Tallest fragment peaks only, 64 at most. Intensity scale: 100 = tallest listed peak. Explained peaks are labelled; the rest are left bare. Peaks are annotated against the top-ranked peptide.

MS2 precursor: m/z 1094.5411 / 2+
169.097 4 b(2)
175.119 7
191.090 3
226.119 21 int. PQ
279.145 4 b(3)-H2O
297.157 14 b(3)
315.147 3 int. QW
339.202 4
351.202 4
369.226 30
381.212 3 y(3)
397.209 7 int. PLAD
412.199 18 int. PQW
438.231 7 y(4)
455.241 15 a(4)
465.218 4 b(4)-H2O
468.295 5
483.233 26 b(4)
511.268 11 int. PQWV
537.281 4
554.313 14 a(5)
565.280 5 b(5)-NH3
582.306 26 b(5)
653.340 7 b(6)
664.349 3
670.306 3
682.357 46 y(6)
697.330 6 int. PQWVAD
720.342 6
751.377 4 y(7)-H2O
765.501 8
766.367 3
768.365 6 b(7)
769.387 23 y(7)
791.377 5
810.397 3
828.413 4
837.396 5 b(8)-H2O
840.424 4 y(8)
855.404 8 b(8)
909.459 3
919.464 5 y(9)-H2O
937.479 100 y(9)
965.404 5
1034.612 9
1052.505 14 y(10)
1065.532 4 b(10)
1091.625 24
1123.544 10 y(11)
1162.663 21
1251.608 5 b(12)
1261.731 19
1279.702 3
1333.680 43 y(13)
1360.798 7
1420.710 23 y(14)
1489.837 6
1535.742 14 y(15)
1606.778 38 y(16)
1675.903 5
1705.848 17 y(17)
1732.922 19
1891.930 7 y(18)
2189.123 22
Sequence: APQWVADSPLADPASPFGYAK (0.99)
Modified residues: none
Elemental formula: C102H146N24O30
Monoisotopic mass: 2187.0637 Da
Error: +1.8 ppm
Share of listed intensity explained: 71%
Bond coverage: 15 of 20
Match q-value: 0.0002
Source protein: Sulfide dehydrogenase (Flavocytochrome c) flavoprotein chain (fccB, A0ABY3Z4M0)
Position in protein: 262-282
Taxon: Streptomyces rimosus
Measured neutral mass: 2187.068 Da

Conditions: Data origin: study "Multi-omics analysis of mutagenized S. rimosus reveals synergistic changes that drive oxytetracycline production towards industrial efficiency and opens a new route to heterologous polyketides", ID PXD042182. Sampled organism(s): Streptomyces rimosus subsp. rimosus. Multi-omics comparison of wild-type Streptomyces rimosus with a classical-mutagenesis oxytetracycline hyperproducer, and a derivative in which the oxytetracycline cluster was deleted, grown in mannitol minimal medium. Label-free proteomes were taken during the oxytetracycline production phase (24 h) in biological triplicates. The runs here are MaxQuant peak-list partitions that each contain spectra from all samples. Experimental condition: material: cells. The proteins had been digested by trypsin. The measurements were made on Q Exactive HF. Fragment peaks have been charge-reduced to 1+ wherever their charge could be determined.